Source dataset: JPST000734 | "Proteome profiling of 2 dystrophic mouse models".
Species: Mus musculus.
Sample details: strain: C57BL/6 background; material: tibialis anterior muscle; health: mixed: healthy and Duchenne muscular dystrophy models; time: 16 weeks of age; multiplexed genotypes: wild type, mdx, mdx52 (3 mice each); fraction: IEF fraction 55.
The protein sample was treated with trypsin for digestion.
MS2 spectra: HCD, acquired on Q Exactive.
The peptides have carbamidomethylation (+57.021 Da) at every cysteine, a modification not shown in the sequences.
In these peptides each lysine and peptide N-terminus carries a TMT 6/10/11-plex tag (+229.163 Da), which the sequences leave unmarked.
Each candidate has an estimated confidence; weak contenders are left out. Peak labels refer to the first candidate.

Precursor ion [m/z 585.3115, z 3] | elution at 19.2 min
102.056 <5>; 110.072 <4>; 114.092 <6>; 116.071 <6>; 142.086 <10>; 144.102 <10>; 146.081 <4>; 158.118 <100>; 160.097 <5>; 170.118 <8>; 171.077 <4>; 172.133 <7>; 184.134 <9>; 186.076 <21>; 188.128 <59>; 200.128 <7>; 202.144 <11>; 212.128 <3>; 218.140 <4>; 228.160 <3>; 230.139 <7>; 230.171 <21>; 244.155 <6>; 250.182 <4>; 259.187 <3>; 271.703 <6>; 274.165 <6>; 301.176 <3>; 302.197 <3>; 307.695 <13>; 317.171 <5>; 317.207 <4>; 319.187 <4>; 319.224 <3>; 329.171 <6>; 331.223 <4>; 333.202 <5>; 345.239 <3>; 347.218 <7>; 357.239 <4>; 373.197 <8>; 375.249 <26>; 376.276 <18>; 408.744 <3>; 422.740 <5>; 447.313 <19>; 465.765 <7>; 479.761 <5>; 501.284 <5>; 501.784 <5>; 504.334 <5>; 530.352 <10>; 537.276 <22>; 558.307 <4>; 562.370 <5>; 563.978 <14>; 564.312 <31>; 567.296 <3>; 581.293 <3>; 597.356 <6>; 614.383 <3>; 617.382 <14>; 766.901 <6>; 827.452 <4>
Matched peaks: 376.276 y(1) | 447.313 y(2) | 250.182 b(2)^2+ | 614.383 b(3) | 307.695 b(3)^2+ | 422.740 b(5)^2+ | 479.761 b(6)^2+ | 537.276 b(7)^2+ | 530.352 y(3)-CH4SO | 617.382 y(4)-CH4SO | 597.356 b(3)-NH3 | 827.452 b(5)-NH3 | 563.978 precursor-CH4SO^3+ | 102.056 imm E | 230.171 intact tag
Suggested sequence: LRDTENDSM(ox)AK, probability 99%
Monoisotopic mass: 1752.9082 Da
Error: +2.5 ppm
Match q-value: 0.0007
Protein match: Formin-like protein 1 (Fmnl1, Q9JL26)
Protein's organism: Mus musculus
Precursor neutral mass: 1752.913 Da
Order not fixed by the main ion series: L1-R2, T4-E5, S8-M9